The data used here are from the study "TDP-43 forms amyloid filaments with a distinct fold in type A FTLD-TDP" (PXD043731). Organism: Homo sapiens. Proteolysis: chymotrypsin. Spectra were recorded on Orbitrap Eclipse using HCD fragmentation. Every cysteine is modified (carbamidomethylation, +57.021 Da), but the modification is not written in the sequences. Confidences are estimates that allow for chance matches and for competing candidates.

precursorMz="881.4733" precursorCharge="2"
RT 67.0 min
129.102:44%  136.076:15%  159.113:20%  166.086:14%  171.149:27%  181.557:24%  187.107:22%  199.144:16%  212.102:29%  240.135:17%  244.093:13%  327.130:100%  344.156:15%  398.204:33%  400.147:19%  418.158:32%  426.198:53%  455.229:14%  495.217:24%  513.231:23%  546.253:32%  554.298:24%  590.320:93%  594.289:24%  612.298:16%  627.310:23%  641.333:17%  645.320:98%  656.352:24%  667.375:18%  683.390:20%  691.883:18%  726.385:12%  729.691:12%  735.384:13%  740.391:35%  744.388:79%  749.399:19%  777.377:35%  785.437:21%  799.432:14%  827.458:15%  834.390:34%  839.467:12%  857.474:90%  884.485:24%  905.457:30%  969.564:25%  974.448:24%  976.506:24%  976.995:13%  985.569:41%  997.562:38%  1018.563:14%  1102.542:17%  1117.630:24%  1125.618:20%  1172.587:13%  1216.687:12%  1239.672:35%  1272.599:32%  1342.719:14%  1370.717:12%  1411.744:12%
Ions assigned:
166.086 y1 +F
777.377 y7
1018.563 y9 +LK
1117.630 y10 +V
1216.687 y11 +V
418.158 b5
546.253 b6 +K
645.320 b7 +V
744.388 b8 +V
857.474 b9 +L
985.569 b10 +K
656.352 b13²⁺ +PND
749.399 b15²⁺ +VS
785.437 y15-H2O²⁺
400.147 b5-H2O
627.310 b7-H2O
726.385 b8-H2O
839.467 b9-H2O
590.320 b12-NH3²⁺
740.391 b15-H2O²⁺
159.113 int VS-CO
171.149 int VV-CO
187.107 int VS
199.144 int VV
212.102 int PN
244.093 int GGE
327.130 int PND
426.198 int PNDV
513.231 int PNDVS
612.298 int PNDVSV
First choice: SSGGEKVVLKPNDVSVF (0.99)
Theoretical neutral mass: 1760.9309 Da | Mass error: +0.7 ppm | Intensity explained: 59% | Bond coverage: 9 of 16 | Neutral mass: 1760.932 Da | Peptide ends: one end was not made by the enzyme | Order taken from the database: S1-E5, P11-D13, V14-S15